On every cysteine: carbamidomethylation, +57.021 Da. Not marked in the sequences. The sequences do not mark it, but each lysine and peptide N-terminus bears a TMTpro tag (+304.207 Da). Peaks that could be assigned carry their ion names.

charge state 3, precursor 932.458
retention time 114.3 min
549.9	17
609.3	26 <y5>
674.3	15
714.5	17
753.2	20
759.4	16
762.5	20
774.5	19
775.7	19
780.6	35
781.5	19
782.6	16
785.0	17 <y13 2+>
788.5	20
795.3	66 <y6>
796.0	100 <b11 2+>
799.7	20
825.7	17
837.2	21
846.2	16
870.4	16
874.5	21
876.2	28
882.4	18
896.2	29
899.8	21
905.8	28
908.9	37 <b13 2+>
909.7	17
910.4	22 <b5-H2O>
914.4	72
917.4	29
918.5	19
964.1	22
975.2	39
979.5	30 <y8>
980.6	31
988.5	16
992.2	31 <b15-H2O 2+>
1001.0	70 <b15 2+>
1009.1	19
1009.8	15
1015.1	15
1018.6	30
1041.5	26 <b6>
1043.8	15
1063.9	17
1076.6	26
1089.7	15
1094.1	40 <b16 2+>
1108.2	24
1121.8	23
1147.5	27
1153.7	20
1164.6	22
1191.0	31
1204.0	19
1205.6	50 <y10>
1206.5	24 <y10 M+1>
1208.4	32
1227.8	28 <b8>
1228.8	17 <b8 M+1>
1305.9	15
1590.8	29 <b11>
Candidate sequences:
  FSEIFLGEFDTPEAIWSSEMR 90%
Modifications: only the fixed ones
Chemical formula: C122[13C]7H188N26[15N]2O39S
Calculated mass: 2794.3485 Da
Matched intensity: 36%
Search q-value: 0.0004

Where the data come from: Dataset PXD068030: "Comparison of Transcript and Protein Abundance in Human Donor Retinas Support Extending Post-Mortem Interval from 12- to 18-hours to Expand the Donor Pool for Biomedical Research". Species sampled: Homo sapiens. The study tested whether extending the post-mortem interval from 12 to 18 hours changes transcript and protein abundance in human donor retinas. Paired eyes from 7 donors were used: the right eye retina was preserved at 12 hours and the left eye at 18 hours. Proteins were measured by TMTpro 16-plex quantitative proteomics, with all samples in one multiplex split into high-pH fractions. Sample conditions: material: retina (macular punch inferior to fovea); mixed in multiplex: post-mortem interval 12 h and 18 h, 7 donors; fraction: high pH fraction 28% acetonitrile. The proteins had been digested by trypsin. Acquisition: CID on Orbitrap Eclipse. Expect fragment mass errors of up to 0.5 m/z.